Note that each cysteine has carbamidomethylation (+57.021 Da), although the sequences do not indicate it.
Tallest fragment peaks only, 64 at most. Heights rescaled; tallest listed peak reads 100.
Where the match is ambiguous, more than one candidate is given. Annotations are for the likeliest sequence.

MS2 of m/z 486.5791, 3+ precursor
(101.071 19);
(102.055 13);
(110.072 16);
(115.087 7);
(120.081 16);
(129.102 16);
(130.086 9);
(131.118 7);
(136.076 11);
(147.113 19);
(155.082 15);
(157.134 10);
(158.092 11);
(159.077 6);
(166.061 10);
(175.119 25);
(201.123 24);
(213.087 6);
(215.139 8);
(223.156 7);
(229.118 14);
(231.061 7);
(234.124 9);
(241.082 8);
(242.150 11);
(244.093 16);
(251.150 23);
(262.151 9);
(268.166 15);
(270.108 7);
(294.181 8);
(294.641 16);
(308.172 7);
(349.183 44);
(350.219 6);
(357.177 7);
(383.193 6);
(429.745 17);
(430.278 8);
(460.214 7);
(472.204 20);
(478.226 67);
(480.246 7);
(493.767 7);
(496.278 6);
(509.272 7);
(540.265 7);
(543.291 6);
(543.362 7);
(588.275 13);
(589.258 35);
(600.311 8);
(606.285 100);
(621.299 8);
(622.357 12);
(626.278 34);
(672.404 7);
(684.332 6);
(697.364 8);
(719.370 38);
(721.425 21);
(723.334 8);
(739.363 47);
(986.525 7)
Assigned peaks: 175.12 = y1 | 262.15 = y2 | 349.18 = y3 | 478.23 = y4 | 606.29 = y5 | 719.37 = y6 | 986.53 = y9 | 493.77 = y9 2+ | 229.12 = b2 | 357.18 = b3 | 472.20 = b4 | 626.28 = b6 | 739.36 = b7 | 158.09 = y1-NH3 | 460.21 = y4-H2O | 588.28 = y5-H2O | 589.26 = y5-NH3 | 294.64 = y5-H2O 2+ | 201.12 = a2 | 155.08 = PG internal | 213.09 = DP internal | 242.15 = LQ internal | 244.09 = QD internal | 268.17 = PGL internal | 270.11 = DPG internal | 383.19 = DPGL internal | 101.07 = immonium Q | 102.06 = immonium E
Top candidate: VEQDPGLLQESSR
Confidence: high
Mods: none | Elemental formula: C60H100N18O24 | Calculated monoisotopic mass: 1456.7158 Da | Error: -0.2 ppm | Intensity explained: 64% | Organism: Homo sapiens | Measured neutral mass: 1456.715 Da | Residues whose order the peaks leave open: V1-E2, P5-G6

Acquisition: The origin of the sample is Homo sapiens. Experimental condition: material: saliva; clinical group: healthy; fraction: 6. The sample was digested using trypsin. Fragment ions were generated by HCD.